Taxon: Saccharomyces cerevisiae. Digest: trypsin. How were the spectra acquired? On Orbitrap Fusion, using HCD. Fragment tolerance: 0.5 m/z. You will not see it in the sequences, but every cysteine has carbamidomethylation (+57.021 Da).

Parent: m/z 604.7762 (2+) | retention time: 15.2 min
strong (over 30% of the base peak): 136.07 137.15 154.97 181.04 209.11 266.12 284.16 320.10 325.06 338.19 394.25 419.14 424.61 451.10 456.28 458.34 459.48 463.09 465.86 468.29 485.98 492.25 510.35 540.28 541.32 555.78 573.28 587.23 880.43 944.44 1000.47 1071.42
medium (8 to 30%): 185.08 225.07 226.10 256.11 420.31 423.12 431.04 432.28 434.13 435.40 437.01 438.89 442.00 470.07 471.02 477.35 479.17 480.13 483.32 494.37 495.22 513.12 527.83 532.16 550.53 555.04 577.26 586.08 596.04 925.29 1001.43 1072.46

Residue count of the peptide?
Number of residues: 10.

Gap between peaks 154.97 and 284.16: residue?
The gap comes to 129.19. The residue that fits is glutamate (E), residue mass 129.04.

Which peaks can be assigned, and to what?
y1-H2O at 137.15, y1 at 154.97, a2 at 181.04, b2 at 209.11, y2 at 284.16, b3-H2O at 320.10, b3 at 338.19, a4 at 423.12, b4 at 451.10, y4 at 513.12, p-H2O++ at 596.04, b8 at 925.29, y8 at 1000.47, y8 M+1 at 1001.43, y9 at 1071.42, y9 M+1 at 1072.46

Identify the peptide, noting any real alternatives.
HAELNMNDEK(+8.01)
Match confidence: almost certain
Other possibilities: none found

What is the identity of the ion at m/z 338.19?
m/z 338.19 represents b3, namely the first 3 residues (HAE), charge 1+.

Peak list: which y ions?
y1, y2, y4, y8 and y9.